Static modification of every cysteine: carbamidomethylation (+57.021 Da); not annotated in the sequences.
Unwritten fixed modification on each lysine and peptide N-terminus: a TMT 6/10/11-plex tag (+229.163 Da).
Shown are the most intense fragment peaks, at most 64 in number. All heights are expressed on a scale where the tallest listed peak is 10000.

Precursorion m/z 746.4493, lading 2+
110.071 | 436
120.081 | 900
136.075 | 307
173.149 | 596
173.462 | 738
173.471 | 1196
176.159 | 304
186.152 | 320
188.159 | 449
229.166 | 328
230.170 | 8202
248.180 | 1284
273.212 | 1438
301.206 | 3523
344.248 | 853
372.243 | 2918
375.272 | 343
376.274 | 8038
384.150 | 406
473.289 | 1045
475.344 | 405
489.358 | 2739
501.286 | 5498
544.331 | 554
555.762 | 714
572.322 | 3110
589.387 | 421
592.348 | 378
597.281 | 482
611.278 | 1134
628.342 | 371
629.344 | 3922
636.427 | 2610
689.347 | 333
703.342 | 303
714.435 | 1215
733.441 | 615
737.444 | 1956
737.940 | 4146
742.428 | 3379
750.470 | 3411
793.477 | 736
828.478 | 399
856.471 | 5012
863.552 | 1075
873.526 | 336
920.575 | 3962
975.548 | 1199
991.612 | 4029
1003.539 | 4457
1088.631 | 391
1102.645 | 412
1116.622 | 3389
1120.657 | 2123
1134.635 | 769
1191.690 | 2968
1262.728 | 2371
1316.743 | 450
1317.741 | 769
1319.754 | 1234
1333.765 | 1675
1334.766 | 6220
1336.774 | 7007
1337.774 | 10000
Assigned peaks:
immonium F	120.081
intact tag	230.170
a1	273.212
b1	301.206
a2	344.248
b2	372.243
y1	376.274
a3	473.289
y2	489.358
b3	501.286
a4	544.331
b4	572.322
b5	629.344
y3	636.427
a6	714.435
y4-NH3	733.441
prec-H2O^2	737.444
prec-NH3^2	737.940
b6	742.428
y4	750.470
a7	828.478
b7	856.471
y5	863.552
y6	920.575
a8	975.548
y7	991.612
b8	1003.539
a9	1088.631
y8-H2O	1102.645
b9	1116.622
y8	1120.657
y9	1191.690
Proposed peptide: AAEAGLNFIK
Conf.: confident
Runners-up: -
Elemental formula: C63[13C]8H116N14[15N]2O18
Mass error: -1.5 ppm
Matched intensity: 68%
Backbone bonds with an ion: 9 of 9
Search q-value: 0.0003
From protein: Succinate--CoA ligase [ADP-forming] subunit beta, mitochondrial (CTHT_0005390, G0RY46)
Residues: 731-740
Species: Chaetomium thermophilum
Observed mass: 1490.884 Da
Order not shown by the fragments: none

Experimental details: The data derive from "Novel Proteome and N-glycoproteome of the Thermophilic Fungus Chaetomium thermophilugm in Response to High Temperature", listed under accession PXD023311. Sample origin: Thermochaetoides thermophila. Sample conditions: strain: CGMCC 3.17990; material: mycelium; medium: CCM medium; time: 3 days growth; temperature: 30, 50 and 55 °C mixed in one TMT set; fraction: 12. Digested with trypsin. Acquisition: HCD on Q Exactive Plus.